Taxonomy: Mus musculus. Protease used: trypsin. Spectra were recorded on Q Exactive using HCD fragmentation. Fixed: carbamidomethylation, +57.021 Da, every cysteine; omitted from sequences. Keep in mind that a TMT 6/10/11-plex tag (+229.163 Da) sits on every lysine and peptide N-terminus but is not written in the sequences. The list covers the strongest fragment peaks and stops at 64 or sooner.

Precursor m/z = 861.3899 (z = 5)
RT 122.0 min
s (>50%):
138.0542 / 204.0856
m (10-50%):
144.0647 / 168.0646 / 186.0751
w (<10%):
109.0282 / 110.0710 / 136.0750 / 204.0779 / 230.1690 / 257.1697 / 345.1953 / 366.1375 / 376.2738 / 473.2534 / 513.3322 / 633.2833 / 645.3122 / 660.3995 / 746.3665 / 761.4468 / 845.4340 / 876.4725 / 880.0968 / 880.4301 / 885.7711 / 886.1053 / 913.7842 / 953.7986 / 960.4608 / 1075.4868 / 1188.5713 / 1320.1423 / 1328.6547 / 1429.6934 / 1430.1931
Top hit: DQCIVDDITYNVNDTFHK with an N-glycan of about 1648 Da, composition not settled - 90%
Measured neutral mass: 4301.913 Da
Fragment ions:
ion	m/z
ox HexNAc	204.0856
ox HexNAc fragment	138.0542
ox HexNAc-2H2O	168.0646
ox HexNAc-H2O	186.0751
ox HexNAc fragment	144.0647
y1	376.2738
b7	1075.4868
y2	513.3322
Y1++ 13C	1430.1931
intact tag	230.1690
imm Y	136.0750
b4	746.3665
Y0+++ 13C	886.1053
ox HexHexNAc	366.1375
b6	960.4608
b3	633.2833
y4	761.4468
b1	345.1953
b5	845.4340
b8	1188.5713
imm H	110.0710
y3	660.3995
Y1++	1429.6934
y2++	257.1697
b2	473.2534
Y0+++	885.7711
y5	876.4725